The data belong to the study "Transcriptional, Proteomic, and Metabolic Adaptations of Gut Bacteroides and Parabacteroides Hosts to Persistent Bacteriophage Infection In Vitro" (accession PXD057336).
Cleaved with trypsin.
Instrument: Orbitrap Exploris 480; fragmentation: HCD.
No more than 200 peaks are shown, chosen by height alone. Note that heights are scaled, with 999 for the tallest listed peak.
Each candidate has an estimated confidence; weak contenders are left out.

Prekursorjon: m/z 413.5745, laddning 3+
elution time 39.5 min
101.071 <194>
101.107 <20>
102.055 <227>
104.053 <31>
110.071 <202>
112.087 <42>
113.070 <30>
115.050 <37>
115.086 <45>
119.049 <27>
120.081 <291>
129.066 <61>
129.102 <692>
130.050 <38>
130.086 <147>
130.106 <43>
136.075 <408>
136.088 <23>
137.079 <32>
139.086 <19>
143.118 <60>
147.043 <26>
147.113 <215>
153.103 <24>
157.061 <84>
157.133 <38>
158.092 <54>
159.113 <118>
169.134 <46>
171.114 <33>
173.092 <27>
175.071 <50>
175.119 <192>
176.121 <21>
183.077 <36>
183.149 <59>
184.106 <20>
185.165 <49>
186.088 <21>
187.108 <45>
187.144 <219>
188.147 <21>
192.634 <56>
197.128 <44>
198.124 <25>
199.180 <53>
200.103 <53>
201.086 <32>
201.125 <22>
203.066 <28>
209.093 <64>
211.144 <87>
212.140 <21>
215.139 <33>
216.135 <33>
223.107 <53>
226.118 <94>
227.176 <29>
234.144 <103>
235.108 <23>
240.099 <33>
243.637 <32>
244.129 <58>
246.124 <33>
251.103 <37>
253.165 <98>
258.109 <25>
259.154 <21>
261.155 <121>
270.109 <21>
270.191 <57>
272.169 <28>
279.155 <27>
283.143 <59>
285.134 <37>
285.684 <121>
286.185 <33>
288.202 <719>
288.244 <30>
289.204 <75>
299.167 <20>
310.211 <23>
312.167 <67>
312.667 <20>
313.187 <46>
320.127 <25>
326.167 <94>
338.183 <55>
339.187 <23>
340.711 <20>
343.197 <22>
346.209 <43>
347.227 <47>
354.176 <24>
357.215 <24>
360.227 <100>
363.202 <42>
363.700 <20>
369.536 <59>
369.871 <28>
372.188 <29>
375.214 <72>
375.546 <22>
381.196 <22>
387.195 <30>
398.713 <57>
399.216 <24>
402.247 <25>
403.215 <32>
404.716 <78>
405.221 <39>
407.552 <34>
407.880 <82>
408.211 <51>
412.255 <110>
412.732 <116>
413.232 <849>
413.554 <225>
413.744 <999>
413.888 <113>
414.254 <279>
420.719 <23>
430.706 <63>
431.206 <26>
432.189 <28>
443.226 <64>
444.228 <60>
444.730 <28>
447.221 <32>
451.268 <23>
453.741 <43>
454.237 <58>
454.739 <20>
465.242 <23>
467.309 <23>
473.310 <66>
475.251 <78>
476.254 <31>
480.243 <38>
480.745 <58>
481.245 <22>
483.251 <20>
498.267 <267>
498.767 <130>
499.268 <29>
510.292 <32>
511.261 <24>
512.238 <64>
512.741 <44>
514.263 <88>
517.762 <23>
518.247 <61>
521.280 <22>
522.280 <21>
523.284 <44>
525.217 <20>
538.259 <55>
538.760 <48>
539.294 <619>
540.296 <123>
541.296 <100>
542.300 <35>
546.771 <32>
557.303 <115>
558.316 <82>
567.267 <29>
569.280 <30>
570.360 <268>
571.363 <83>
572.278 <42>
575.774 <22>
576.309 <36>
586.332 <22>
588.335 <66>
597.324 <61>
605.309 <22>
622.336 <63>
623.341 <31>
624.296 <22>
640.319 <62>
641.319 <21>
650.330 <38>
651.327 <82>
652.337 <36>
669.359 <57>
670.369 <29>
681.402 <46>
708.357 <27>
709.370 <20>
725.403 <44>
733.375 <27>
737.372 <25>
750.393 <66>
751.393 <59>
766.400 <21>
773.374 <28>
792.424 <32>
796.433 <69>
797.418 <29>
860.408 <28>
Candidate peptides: {"KSPVEQPLVNK": "probable"}
PTMs: none; Calculated monoisotopic mass: 1237.7030 Da; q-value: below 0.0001; Observed mass: 1237.702 Da
Peak annotations: 101.07 Imm-Q; 101.11 a1; 102.06 Imm-E; 129.10 y1-H2O; 130.09 y1-NH3; 130.11 y1-H2O 13C; 147.11 y1; 198.12 b2-H2O; 216.14 b2; 244.13 y2-NH3; 261.16 y2; 285.68 y5²⁺; 286.19 y5²⁺ 13C; 313.19 b3; 343.20 y3-NH3; 360.23 y3; 473.31 y4; 523.28 b5-H2O; 570.36 y5; 571.36 y5 13C; 669.36 b6; 670.37 b6 13C; 681.40 y6-NH3; 766.40 b7
Probably co-isolated: GDKAAAESYLSK, charge 3, m/z 413.88; its peaks: 234.14 y2; 347.23 y3; 372.19 b4; 443.23 b5; 510.29 y4; 514.26 b6; 597.32 y5